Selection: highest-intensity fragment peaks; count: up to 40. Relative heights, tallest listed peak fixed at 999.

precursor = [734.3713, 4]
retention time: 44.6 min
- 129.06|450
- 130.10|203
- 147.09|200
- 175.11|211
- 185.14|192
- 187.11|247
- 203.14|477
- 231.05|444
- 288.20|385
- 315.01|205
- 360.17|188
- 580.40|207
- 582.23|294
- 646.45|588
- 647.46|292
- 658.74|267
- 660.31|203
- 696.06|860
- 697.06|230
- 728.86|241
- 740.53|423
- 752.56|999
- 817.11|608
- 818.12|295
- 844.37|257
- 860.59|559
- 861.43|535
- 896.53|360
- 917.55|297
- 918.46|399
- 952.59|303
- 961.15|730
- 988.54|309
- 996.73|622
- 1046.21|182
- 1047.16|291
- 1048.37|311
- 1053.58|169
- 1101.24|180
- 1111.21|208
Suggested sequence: TEELNKEVASNSELVQSSRSEVTELR (prob. 99%)
Calculated mass: 2933.4578 Da | Share of listed intensity explained: 53% | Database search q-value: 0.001 | Organism: Homo sapiens | Observed mass: 2933.456 Da | Order not fixed by the main ion series: T1-E2, L4-E7, S17-E24
Peak annotations:
- 129.06|450 "unassigned"
- 130.10|203 "unassigned"
- 147.09|200 "unassigned"
- 175.11|211 "y1"
- 185.14|192 "unassigned"
- 187.11|247 "unassigned"
- 203.14|477 "a2"
- 231.05|444 "b2"
- 288.20|385 "y2"
- 315.01|205 "unassigned"
- 360.17|188 "b3"
- 580.40|207 "unassigned"
- 582.23|294 "y10 2+"
- 646.45|588 "y11 2+"
- 647.46|292 "unassigned"
- 658.74|267 "unassigned"
- 660.31|203 "unassigned"
- 696.06|860 "y12 2+"
- 697.06|230 "unassigned"
- 728.86|241 "unassigned"
- 740.53|423 "unassigned"
- 752.56|999 "y13 2+"
- 817.11|608 "y14 2+"
- 818.12|295 "unassigned"
- 844.37|257 "b7"
- 860.59|559 "y15 2+"
- 861.43|535 "unassigned"
- 896.53|360 "unassigned"
- 917.55|297 "y16 2+"
- 918.46|399 "unassigned"
- 952.59|303 "unassigned"
- 961.15|730 "y17 2+"
- 988.54|309 "unassigned"
- 996.73|622 "y18 2+"
- 1046.21|182 "y19 2+"
- 1047.16|291 "unassigned"
- 1048.37|311 "unassigned"
- 1053.58|169 "unassigned"
- 1101.24|180 "unassigned"
- 1111.21|208 "unassigned"

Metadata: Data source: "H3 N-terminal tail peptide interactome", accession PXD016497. The analysed material came from Xenopus laevis. Sample details: material: egg extract; extract: biotinylated H3.3 N-terminal tail peptide pull-down, streptavidin beads. The protease here was trypsin. Tandem mass spectra were obtained on Orbitrap Fusion by means of HCD fragmentation. Fragment masses are of low resolution, good to about 0.5 m/z.